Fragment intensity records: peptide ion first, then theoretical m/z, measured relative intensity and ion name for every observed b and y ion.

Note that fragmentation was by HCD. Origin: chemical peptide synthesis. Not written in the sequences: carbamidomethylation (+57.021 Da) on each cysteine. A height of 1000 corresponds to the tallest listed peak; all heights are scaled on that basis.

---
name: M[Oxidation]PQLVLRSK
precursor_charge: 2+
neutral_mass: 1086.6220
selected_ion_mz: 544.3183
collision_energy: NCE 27
mass_to_charge: [147.113,234.145,245.095,373.154,390.246,422.274,427.749,470.801,486.238,503.330,585.307,602.398,698.391,715.482,843.541,854.492,940.594]
intensity: [163,176,402,369,315,568,141,720,343,819,242,961,115,1000,640,116,277]
annotation: ["y1","y2","b2","b3","y3","y7++","b7++","y8++","b4","y4","b5","y5","b6","y6","y7","b7","y8"]

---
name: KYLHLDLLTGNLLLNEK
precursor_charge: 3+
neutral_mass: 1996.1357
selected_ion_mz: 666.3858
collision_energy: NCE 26
mass_to_charge: [147.113,385.713,390.198,442.255,498.797,501.285,503.282,549.321,557.827,577.832,616.366,634.854,655.393,691.396,729.451,747.938,770.420,843.493,883.504,900.515,996.588,1001.563,1114.647,1268.700]
intensity: [341,390,263,659,1000,336,532,627,61,217,842,660,74,487,235,259,198,337,593,976,356,975,92,97]
annotation: ["y1","b6++","y3","b7++","b8++","y9++","y4","b9++","y10++","b10++","y5","b11++","b5","b12++","y6","b13++","b6","y7","b7","y8","b8","y9","y10","b11"]

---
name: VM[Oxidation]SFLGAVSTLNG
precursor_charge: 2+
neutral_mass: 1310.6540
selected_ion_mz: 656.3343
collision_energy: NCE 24
mass_to_charge: [190.082,247.111,303.166,404.214,481.212,491.246,594.296,722.354,821.423,1009.502]
intensity: [492,185,168,138,200,287,205,827,1000,207]
annotation: ["y2","b2","y3","y4","b4","y5","b5","b7","b8","b10"]

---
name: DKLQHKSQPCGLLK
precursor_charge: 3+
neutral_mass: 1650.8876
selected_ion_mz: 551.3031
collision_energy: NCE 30
mass_to_charge: [147.113,244.129,260.197,311.669,344.197,357.213,373.281,375.716,408.226,419.233,430.302,451.742,483.262,485.272,515.789,531.788,584.319,590.333,611.803,622.331,648.348,687.386,696.856,704.890,750.426,753.398,815.444,837.458,902.476,965.516,1030.571,1167.630]
intensity: [549,306,190,12,224,176,17,278,18,111,63,20,383,67,222,24,525,61,27,168,282,827,445,1000,48,328,36,19,266,50,56,21]
annotation: ["y1","b2","y2","b5++","y6++","b3","y3","b6++","y7++","b7++","y4","y8++","b8++","b4","y9++","b9++","y10++","y5","b10++","b5","y11++","y6","b12++","y12++","b6","b13++","y7","b7","y8","b8","y9","y10"]

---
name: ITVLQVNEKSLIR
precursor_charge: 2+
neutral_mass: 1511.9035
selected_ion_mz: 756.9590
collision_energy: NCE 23
mass_to_charge: [175.119,215.139,314.207,427.292,488.319,600.359,616.414,649.893,700.417,745.457,859.500,958.568,1086.627,1199.711]
intensity: [692,539,239,239,198,669,182,1000,596,187,699,661,534,155]
annotation: ["y1","b2","b3","b4","y4","y10++","y5","y11++","y12++","y6","y7","y8","y9","y10"]

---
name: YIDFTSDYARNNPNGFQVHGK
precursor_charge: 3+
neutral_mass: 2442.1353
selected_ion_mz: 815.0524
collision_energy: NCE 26
mass_to_charge: [147.113,204.134,277.155,341.193,392.182,492.257,539.250,568.320,640.298,684.350,719.869,730.826,772.410,779.352,801.400,842.357,858.914,902.430,952.954,983.506,1026.488,1084.001,1140.543]
intensity: [17,31,280,86,316,78,30,16,32,41,44,18,32,29,142,21,93,337,379,77,252,1000,58]
annotation: ["y1","y2","b2","y3","b3","y9++","b4","y5","b5","y12++","y13++","b12++","y7","b13++","y14++","b7","y15++","y16++","y17++","y9","y18++","y19++","y20++"]

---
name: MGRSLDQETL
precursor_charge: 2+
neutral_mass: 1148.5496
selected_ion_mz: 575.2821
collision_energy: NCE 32
mass_to_charge: [132.102,233.150,330.660,345.170,394.690,432.202,459.211,509.735,545.286,660.313,788.372,917.415,1018.462]
intensity: [267,578,95,70,98,54,123,95,163,1000,617,972,182]
annotation: ["y1","y2","b6++","b3","b7++","b4","b8++","b9++","b5","b6","b7","b8","b9"]

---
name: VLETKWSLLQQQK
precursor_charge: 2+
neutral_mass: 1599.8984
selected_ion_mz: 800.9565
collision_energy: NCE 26
mass_to_charge: [147.113,213.160,275.171,403.230,443.250,531.289,571.345,579.835,630.359,644.373,694.880,751.422,757.424,844.489,957.540,1030.568,1070.625,1158.663,1198.683,1259.711]
intensity: [127,344,117,175,197,227,154,100,431,213,298,198,411,596,129,1000,129,180,199,193]
annotation: ["y1","b2","y2","y3","b4","y4","b5","y9++","y10++","y5","y11++","y12++","b6","y7","b8","y8","b9","y9","b10","y10"]